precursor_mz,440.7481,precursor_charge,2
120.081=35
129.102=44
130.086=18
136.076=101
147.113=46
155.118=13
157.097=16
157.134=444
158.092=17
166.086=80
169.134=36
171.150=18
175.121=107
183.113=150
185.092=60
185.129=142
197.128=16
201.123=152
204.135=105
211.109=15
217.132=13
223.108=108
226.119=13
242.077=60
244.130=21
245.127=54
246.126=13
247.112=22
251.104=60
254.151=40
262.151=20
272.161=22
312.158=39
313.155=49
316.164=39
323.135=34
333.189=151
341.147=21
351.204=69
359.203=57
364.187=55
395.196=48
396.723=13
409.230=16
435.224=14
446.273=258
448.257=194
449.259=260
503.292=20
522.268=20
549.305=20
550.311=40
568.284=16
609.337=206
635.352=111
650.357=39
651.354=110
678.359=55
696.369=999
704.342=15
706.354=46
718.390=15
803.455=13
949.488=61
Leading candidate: ALSYLASR
Conf.: 99%
Other candidates: n/a
Modifications: none; Formula: C39H65N11O12; Error: +0.3 ppm; Intensity explained: 62%; Cleavages seen: 6 of 7; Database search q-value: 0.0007; Residues the ladder does not order: A1-L2
Matched peaks:
imm. Y: 136.076
a2: 157.134
y1-NH3: 158.092
y1: 175.121
internal LS-H2O: 183.113
b2: 185.129
internal LS: 201.123
internal SY-CO: 223.108
y2-NH3: 245.127
internal SY: 251.104
b3-H2O: 254.151
y2: 262.151
b3: 272.161
y3-NH3: 316.164
y3: 333.189
internal LSY: 364.187
b4: 435.224
y4: 446.273
y5: 609.337
y6-H2O: 678.359
y6: 696.369

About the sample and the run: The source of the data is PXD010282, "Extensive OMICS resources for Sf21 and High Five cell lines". Organisms in this study: Spodoptera frugiperda and Trichoplusia ni. Sample details: strain: High Five; material: cells; extract: tryptic peptides, high pH reversed-phase prefractionated; method: MaxQuant Andromeda peak list, HCD FTMS. Proteins were digested with trypsin. The software merged each recognised isotope cluster into one peak at charge 1.